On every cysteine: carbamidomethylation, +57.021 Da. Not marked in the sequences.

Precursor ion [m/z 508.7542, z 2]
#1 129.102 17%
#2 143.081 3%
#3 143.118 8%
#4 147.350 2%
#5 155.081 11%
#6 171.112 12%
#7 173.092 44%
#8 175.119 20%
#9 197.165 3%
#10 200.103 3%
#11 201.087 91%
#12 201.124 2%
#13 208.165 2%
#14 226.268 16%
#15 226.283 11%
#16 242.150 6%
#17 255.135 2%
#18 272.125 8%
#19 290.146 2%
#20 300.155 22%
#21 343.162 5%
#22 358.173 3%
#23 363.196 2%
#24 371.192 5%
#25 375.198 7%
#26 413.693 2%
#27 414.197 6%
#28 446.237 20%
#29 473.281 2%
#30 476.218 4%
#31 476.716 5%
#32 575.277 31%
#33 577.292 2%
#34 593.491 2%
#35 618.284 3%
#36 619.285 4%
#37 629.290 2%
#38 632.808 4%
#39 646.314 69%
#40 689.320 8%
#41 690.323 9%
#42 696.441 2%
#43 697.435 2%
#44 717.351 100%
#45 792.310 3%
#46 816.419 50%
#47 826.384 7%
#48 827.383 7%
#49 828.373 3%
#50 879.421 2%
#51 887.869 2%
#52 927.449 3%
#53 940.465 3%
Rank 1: AEVAAEAAER
Confidence: almost certain
Mods: none; Molecular formula: C41H69N13O17; Monoisotopic mass: 1015.4934 Da; Precursor mass error: +0.4 ppm; Share of listed intensity explained: 76%; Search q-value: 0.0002; Source protein: Uncharacterized protein (CHLRE_18g749797v5, A0A2K3CNK3); Taxon: Chlamydomonas reinhardtii; Neutral mass: 1015.494 Da; Order not shown by the fragments: A1-E2, A8-E9
Explained peaks: AA internal (143.081); VA-CO internal (143.118); VA internal (171.112); a2 (173.092); y1 (175.119); b2 (201.087); VAA internal (242.150); AAE internal (272.125); b3 (300.155); AAEA internal (343.162); y3-NH3 (358.173); b4 (371.192); y3 (375.198); y4 (446.237); y5 (575.277); y6-NH3 (629.290); y6 (646.314); y7 (717.351); y8 (816.419); y9-H2O (927.449)

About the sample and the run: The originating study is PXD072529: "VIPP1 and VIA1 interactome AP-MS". The study covers Synechocystis sp. PCC 6803 and Chlamydomonas reinhardtii. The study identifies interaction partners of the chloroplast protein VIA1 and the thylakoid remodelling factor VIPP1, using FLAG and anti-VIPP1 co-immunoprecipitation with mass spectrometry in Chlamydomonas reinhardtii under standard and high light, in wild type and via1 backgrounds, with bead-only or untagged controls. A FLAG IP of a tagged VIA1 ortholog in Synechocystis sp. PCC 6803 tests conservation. Experimental condition: extract: co-immunoprecipitation eluate, in-gel trypsin digest. Digestion of the proteins employed trypsin. Ion dissociation was performed by HCD.